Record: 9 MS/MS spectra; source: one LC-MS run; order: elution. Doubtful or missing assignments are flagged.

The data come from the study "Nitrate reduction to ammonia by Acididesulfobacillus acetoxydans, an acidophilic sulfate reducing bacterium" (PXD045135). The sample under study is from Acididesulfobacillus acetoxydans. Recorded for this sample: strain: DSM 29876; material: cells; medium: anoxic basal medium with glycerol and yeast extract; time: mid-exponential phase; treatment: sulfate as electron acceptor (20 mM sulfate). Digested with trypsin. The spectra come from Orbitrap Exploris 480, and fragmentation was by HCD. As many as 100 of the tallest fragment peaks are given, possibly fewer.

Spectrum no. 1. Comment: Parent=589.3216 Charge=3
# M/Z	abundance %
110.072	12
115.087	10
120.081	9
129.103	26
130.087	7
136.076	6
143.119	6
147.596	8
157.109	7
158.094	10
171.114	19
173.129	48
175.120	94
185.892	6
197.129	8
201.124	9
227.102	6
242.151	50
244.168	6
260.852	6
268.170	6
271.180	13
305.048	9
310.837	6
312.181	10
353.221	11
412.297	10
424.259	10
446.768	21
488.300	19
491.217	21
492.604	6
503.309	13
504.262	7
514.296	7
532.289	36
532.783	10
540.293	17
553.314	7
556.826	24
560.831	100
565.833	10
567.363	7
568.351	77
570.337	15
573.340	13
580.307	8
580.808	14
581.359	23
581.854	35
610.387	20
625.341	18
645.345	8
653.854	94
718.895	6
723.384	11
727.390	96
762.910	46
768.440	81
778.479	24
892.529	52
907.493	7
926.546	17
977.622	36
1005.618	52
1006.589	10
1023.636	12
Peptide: AGLAFGGIPAGKREEHR, fairly high
Calculated monoisotopic mass: 1764.9383 Da | Intensity explained: 32% | Protein: CO-methylating acetyl-CoA synthase (DEACI_1304, A0A8S0WGF2)
Marked peaks: 110.07 -> H immonium | 120.08 -> F immonium | 157.11 -> y1-H2O+ | 158.09 -> y1-NH3+ | 175.12 -> y1+ | 242.15 -> b3+ | 312.18 -> y2+ | 540.29 -> y9++ | 625.34 -> y11++ | 645.35 -> y12-NH3++ | 653.85 -> y12++ | 718.90 -> b15-H2O++ | 727.39 -> y13++ | 762.91 -> y14++

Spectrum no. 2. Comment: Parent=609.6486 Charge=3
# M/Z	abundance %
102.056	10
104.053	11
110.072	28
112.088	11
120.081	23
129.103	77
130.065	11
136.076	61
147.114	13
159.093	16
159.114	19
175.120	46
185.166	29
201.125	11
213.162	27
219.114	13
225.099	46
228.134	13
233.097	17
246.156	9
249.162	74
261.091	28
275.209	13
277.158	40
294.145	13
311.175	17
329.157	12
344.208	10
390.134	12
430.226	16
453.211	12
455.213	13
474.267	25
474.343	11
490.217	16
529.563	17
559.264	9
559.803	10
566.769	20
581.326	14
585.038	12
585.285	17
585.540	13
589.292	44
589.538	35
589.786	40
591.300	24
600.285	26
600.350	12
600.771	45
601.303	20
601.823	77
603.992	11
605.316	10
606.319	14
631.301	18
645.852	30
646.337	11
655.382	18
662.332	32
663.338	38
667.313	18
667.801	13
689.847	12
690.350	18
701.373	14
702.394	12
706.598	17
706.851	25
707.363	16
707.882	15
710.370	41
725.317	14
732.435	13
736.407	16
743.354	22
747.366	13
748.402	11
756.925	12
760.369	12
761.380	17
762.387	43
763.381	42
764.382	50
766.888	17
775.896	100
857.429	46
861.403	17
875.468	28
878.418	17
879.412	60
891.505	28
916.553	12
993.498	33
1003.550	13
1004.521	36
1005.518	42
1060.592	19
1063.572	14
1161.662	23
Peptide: IYMEETGSALEEAKKK, high
Calculated monoisotopic mass: 1825.9132 Da | Intensity explained: 27% | Protein: CoB--CoM heterodisulfide reductase iron-sulfur subunit D (DEACI_0461, A0A8S0WE39)
Marked peaks: 102.06 -> E immonium | 104.05 -> M immonium | 129.10 -> y1-H2O+ | 136.08 -> Y immonium | 147.11 -> y1+ | 249.16 -> a2+ | 275.21 -> y2+ | 277.16 -> b2+ | 390.13 -> int MEE | 474.34 -> y4+ | 581.33 -> y11++ | 645.85 -> y12++ | 701.37 -> y13-H2O++ | 710.37 -> y13++ | 732.44 -> y6+ | 766.89 -> y14-H2O++ | 775.90 -> y14++ | 857.43 -> y15++ | 916.55 -> y8+ | 1060.59 -> y10+ | 1161.66 -> y11+

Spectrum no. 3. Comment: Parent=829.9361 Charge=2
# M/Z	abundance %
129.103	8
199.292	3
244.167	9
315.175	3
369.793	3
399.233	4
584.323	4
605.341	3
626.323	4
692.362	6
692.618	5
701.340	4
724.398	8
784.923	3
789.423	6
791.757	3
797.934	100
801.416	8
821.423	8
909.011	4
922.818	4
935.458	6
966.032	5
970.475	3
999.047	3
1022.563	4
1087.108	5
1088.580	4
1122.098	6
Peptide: RIEPLDTEAM(+15.99)AQIR, low
Marked peaks: 399.23 -> b3+ | 724.40 -> b6+ | 797.93 -> p-CH4SO++ | 821.42 -> p-NH3++ | 935.46 -> y8+

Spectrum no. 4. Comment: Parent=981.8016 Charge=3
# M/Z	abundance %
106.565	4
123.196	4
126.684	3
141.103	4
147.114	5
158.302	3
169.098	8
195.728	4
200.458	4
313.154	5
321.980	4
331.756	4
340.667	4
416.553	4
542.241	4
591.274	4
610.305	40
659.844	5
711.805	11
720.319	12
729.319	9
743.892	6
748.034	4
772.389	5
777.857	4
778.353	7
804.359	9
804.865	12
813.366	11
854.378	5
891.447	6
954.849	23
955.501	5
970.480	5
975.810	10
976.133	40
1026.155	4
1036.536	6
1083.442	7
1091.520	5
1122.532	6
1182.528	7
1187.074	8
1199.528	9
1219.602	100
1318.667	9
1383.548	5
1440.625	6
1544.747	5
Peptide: QEEGGAHYLDVNSGPAVPTEERPEAYK, fairly high
Calculated monoisotopic mass: 2942.3682 Da | Intensity explained: 74% | Protein: Dihydropteroate synthase, DHPS (DEACI_1300, A0A8S0XC08)
Marked peaks: 141.10 -> int PA-CO | 147.11 -> y1+ | 169.10 -> int PA | 313.15 -> int SGPA | 591.27 -> b11-H2O++ | 610.31 -> y10++ | 659.84 -> y11++ | 720.32 -> b14-H2O++ | 729.32 -> b14++ | 743.89 -> y13++ | 772.39 -> y14++ | 777.86 -> b15++ | 778.35 -> b15++ M+1 | 804.36 -> b16-H2O++ | 804.87 -> b16-NH3++ | 813.37 -> b16++ | 854.38 -> b17-NH3++ | 975.81 -> p-H2O+++ | 976.13 -> p-NH3+++ | 1036.54 -> y19++ | 1083.44 -> b10-NH3+ | 1122.53 -> y9+ | 1182.53 -> b11-NH3+ | 1199.53 -> b11+ | 1219.60 -> y10+ | 1318.67 -> y11+ | 1440.63 -> b14-NH3+

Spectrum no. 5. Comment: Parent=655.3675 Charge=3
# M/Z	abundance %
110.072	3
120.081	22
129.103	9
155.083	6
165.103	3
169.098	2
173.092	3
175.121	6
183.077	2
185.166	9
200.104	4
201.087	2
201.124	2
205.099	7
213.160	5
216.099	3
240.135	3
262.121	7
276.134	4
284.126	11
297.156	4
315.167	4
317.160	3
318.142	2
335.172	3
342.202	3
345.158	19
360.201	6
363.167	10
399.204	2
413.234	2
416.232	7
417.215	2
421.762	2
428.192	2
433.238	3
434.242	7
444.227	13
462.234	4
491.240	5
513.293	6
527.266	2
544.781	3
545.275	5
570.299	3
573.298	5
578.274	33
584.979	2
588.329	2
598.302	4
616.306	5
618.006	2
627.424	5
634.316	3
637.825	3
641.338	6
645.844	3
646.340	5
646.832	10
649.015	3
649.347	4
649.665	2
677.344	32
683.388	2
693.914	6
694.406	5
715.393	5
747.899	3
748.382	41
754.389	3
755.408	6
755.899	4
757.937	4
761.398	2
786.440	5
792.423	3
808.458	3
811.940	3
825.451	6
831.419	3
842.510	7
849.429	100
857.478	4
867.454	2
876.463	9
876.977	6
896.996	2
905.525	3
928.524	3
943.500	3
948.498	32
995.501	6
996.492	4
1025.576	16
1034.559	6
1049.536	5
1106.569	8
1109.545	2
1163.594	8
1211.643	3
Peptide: LVEIAEKEGAVAIAHGATGK, fairly high
Calculated monoisotopic mass: 1963.0738 Da | Intensity explained: 13% | Protein: Argininosuccinate synthase (argG, A0A8S0VW08)
Marked peaks: 110.07 -> H immonium | 129.10 -> y1-H2O+ | 185.17 -> a2+ | 213.16 -> b2+ | 342.20 -> b3+ | 413.23 -> y9++ | 433.24 -> y5+ | 570.30 -> y6+ | 641.34 -> y7+ | 755.41 -> y16++ | 786.44 -> b16-NH3++ | 811.94 -> y17++ | 825.45 -> y9+ | 867.45 -> y18-H2O++ | 876.46 -> y18++ | 1034.56 -> y12-H2O+ | 1163.59 -> y13-H2O+
Apparently also in the isolation window: FGGTVTAVSMGGAR/2 at m/z 655.83, with 175.12 -> y1+ | 205.10 -> b2+ | 360.20 -> y4+ | 363.17 -> b4+ | 462.23 -> b5+ | 491.24 -> y5+ | 578.27 -> y6+ | 634.32 -> b7+ | 677.34 -> y7+ | 748.38 -> y8+ | 849.43 -> y9+ | 948.50 -> y10+ | 1049.54 -> y11+ | 1106.57 -> y12+

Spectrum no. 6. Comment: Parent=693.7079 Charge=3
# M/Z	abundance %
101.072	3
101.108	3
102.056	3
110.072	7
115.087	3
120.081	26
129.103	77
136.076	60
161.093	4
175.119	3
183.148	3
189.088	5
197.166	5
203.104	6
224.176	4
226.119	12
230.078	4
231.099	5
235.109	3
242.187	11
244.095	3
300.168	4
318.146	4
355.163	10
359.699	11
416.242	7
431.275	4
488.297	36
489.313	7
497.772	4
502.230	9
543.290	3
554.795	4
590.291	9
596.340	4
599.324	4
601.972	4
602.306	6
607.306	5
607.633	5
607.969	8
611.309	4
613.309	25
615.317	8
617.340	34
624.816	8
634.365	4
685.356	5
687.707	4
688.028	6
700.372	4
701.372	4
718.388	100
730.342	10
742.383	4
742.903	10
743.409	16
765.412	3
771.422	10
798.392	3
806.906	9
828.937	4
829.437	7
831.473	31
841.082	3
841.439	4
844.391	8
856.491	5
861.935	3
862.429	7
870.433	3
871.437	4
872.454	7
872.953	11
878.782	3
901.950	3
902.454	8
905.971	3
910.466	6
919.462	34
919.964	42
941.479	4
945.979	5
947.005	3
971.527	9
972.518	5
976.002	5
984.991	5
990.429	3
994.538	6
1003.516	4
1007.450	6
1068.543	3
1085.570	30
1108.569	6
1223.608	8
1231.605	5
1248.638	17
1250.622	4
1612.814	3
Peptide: KLPQEFIDNYLTEGGARK, high
Calculated monoisotopic mass: 2078.0797 Da | Intensity explained: 77% | Protein: Universal stress protein (DEACI_0468, A0A8S0W6G9)
Marked peaks: 101.07 -> Q immonium | 101.11 -> a1+ | 102.06 -> E immonium | 120.08 -> F immonium | 129.10 -> y1-H2O+ | 136.08 -> Y immonium | 203.10 -> int TE-CO | 224.18 -> b2-H2O+ | 226.12 -> int PQ | 230.08 -> int DN | 231.10 -> int TE | 242.19 -> b2+ | 244.10 -> int EGG | 300.17 -> y6-H2O++ | 355.16 -> int PQE | 359.70 -> y7++ | 416.24 -> y8++ | 431.28 -> y4+ | 488.30 -> y5+ | 497.77 -> y9++ | 502.23 -> int PQEF | 543.29 -> b9++ | 554.80 -> y10++ | 596.34 -> b5+ | 599.32 -> y6-H2O+ | 613.31 -> y16+++ | 615.32 -> int PQEFI | 617.34 -> y6+ | 624.82 -> b10++ | 687.71 -> p-H2O+++ | 688.03 -> p-NH3+++ | 700.37 -> y7-H2O+ | 701.37 -> y7-NH3+ | 718.39 -> y7+ | 730.34 -> int PQEFID | 742.38 -> y13++ | 743.41 -> b6+ | 798.39 -> y14-NH3++ | 806.91 -> y14++ | 831.47 -> y8+ | 856.49 -> b7+ | 861.94 -> y15-H2O++ | 862.43 -> y15-NH3++ | 910.47 -> y16-H2O++ | 919.46 -> y16++ | 919.96 -> y16++ M+1 | 971.53 -> b8+ | 976.00 -> y17++ | 994.54 -> y9+ | 1068.54 -> b9-NH3+ | 1085.57 -> b9+ | 1108.57 -> y10+ | 1223.61 -> y11+ | 1231.61 -> b10-NH3+ | 1248.64 -> b10+ | 1612.81 -> y14+

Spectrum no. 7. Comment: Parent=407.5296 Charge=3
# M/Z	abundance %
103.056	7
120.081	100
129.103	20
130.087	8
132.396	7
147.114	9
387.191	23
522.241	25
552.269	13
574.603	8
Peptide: KFMDFFEEK, fairly high
Calculated monoisotopic mass: 1219.5583 Da | Intensity explained: 90% | Protein: Uncharacterized protein (DEACI_1926, A0A8S0WFQ9)
Marked peaks: 120.08 -> F immonium | 129.10 -> y1-H2O+ | 130.09 -> y1-NH3+ | 147.11 -> y1+ | 387.19 -> y3-H2O+ | 522.24 -> b4+ | 552.27 -> y4+

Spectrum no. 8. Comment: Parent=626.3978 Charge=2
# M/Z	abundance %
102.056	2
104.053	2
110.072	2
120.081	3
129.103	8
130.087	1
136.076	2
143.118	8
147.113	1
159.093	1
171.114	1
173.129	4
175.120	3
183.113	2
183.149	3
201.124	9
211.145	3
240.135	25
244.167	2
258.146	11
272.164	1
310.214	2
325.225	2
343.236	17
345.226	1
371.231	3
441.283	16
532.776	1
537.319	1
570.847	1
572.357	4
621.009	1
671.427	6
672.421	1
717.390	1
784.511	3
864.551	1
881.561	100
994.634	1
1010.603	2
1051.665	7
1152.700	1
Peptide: VTGIPLVNLAVR, high
Calculated monoisotopic mass: 1250.7711 Da | Intensity explained: 85% | Protein: Carbamoyl phosphate synthase large chain (carB, A0A8S0X3P5)
Marked peaks: 143.12 -> int GI-CO | 171.11 -> int GI | 173.13 -> a2+ | 175.12 -> y1+ | 183.11 -> b2-H2O+ | 183.15 -> int IP-CO | 201.12 -> b2+ | 211.15 -> int IP | 240.14 -> b3-H2O+ | 258.15 -> b3+ | 310.21 -> int PLV | 343.24 -> a4+ | 345.23 -> y3+ | 371.23 -> b4+ | 441.28 -> y8++ | 572.36 -> y5+ | 671.43 -> y6+ | 784.51 -> y7+ | 881.56 -> y8+ | 994.63 -> y9+ | 1051.67 -> y10+

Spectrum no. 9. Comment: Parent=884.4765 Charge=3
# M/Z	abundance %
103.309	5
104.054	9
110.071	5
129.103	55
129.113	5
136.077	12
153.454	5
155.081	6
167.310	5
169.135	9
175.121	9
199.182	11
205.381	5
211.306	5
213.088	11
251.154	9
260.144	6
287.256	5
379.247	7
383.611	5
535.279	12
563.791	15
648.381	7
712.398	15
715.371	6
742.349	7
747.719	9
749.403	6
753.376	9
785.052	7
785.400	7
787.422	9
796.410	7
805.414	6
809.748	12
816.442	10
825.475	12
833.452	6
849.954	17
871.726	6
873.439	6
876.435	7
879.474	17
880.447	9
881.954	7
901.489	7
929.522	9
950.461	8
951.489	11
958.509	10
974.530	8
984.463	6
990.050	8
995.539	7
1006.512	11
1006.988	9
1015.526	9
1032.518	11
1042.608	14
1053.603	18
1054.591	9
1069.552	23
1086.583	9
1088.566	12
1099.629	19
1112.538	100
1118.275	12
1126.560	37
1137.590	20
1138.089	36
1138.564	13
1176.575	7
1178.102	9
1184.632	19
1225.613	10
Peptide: ARINVFDILGPVMVGPSSSHTAGAVR, fairly high
Calculated monoisotopic mass: 2650.4013 Da | Intensity explained: 22% | Protein: L-serine deaminase (DEACI_0847, A0A8S0WQN3)
Marked peaks: 104.05 -> M immonium | 110.07 -> H immonium | 129.11 -> R immonium | 175.12 -> y1+ | 535.28 -> y11++ | 563.79 -> y12++ | 648.38 -> b12++ | 796.41 -> y17-H2O++ | 805.41 -> y17++ | 816.44 -> b7+ | 929.52 -> b8+ | 1042.61 -> b9+ | 1069.55 -> y11+ | 1099.63 -> b10+ | 1126.56 -> y12+ | 1225.61 -> y13+